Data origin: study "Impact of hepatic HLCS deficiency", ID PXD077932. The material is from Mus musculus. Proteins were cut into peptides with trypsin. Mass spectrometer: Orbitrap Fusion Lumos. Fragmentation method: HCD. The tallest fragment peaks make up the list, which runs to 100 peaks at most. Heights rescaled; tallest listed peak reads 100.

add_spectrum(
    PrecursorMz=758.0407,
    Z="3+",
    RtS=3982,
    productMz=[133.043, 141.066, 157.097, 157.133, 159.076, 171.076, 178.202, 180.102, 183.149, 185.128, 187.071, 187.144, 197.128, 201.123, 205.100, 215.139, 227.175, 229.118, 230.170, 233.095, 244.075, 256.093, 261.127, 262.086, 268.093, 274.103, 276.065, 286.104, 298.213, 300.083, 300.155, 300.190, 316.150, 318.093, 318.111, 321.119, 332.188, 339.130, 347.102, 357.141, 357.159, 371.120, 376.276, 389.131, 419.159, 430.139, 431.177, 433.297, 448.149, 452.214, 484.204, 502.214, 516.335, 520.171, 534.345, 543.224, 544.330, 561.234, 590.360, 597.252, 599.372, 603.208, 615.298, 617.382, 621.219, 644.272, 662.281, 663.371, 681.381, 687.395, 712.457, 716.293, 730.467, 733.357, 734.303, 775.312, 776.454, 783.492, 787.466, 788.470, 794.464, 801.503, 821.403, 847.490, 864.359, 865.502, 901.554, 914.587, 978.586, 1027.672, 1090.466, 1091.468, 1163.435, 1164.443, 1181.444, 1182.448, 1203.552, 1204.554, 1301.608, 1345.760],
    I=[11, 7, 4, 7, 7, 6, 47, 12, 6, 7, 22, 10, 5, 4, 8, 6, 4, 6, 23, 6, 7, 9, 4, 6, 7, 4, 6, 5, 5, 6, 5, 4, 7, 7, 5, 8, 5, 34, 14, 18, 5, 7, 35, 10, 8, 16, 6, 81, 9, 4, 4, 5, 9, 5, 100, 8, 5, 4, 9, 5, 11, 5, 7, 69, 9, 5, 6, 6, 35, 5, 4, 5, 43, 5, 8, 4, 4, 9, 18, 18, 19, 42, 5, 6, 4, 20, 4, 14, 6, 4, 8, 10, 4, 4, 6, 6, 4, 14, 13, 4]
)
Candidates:
#1 ADC(cam)TITMADSDLLALM(ox)TGK(tmt) (prob. 99%)
Modified residues: carbamidomethylation on C3, oxidation on M16 and a TMT 6/10/11-plex tag on K19 | Monoisotopic mass: 2271.0999 Da | Intensity explained: 61% | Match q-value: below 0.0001 | From protein: Sterol carrier protein 2 (Scp2, P32020) | Location: 493-511 | Organism: Mus musculus | Order not shown by the fragments: A1-D2, M7-A8, D9-D11
Peak labels: 133.04 is immonium C(cam), 159.08 is a2, 187.07 is b2, 230.17 is intact tag, 256.09 is internal-ADS-H2O, 274.10 is internal-ADS, 298.21 is internal-LLA, 300.08 is internal-DSD-H2O, 316.15 is internal-SDL, 318.09 is internal-DSD, 318.11 is internal-MAD, 332.19 is y4-H2O^2, 347.10 is b3, 376.28 is y1, 389.13 is internal-ADSD, 419.16 is internal-TMAD, 430.14 is b4-H2O, 431.18 is internal-DSDL, 433.30 is y2, 448.15 is b4, 516.34 is y3-H2O, 534.35 is y3, 543.22 is b5-H2O, 561.23 is b5, 617.38 is y4-CH4SO, 644.27 is b6-H2O, 662.28 is b6, 663.37 is y4-H2O, 681.38 is y4, 730.47 is y5-CH4SO, 775.31 is b7-H2O, 776.45 is y5-H2O, 794.46 is y5, 801.50 is y6-CH4SO, 847.49 is y6-H2O, 864.36 is b8, 865.50 is y6, 914.59 is y7-CH4SO, 978.59 is y7, 1027.67 is y8-CH4SO, 1163.44 is b11-H2O, 1164.44 is b11-H2O+i, 1181.44 is b11, 1182.45 is b11+i